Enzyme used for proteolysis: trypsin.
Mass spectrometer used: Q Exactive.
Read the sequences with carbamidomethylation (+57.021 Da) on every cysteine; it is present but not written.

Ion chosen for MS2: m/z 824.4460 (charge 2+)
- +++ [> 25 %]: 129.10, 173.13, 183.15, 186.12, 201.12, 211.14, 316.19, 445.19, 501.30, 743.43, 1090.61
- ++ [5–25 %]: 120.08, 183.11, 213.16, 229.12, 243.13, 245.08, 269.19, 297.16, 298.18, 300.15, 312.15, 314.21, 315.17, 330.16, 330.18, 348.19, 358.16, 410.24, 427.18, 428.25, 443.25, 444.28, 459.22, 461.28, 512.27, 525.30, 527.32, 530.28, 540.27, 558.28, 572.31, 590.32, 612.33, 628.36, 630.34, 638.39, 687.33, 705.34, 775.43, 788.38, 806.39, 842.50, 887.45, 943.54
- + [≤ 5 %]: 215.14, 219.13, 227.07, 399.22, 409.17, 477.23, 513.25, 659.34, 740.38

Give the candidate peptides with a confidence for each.
1) SLEDIFTVLEGKPLS: 99%

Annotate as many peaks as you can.
a(2) 173.13, b(2) 201.12, y(3) 316.19, b(4) 445.19, GK internal 186.12, PL internal 211.14, y(5) 501.30, y(7) 743.43, y(10) 1090.61, PL-CO internal 183.15, y(9) 943.54, b(4)-H2O 427.18, LED internal 358.16, b(3) 330.16, b(5) 558.28, EGK internal 315.17, b(5)-H2O 540.27, LEGK internal 428.25, ED internal 245.08, LE internal 243.13, y(6) 630.34, Imm-F 120.08, y(8) 842.50, FTV-H2O internal 330.18, a(5) 530.28, EGK-H2O internal 297.16, y(6)-H2O 612.33, b(3)-H2O 312.15, y(4) 444.28, b(6)-H2O 687.33, b(8)-H2O 887.45, LEG internal 300.15, VL internal 213.16, FTV internal 348.19, y(3)-H2O 298.18, TVLE internal 443.25, IFTV internal 461.28, b(7)-H2O 788.38, TVL internal 314.21, DI internal 229.12, b(6) 705.34, b(7) 806.39, b(2)-H2O 183.11, LE-CO internal 215.14, DIFT internal 477.23, y(2) 219.13, ED-H2O internal 227.07, VLEG internal 399.22

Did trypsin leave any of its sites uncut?
None.

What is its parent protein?
Carnitine O-palmitoyltransferase 2, mitochondrial (cpt2, A0A8C4GJM7), residues 652 to 666.

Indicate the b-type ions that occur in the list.
b2, b3, b4, b5, b6 and b7.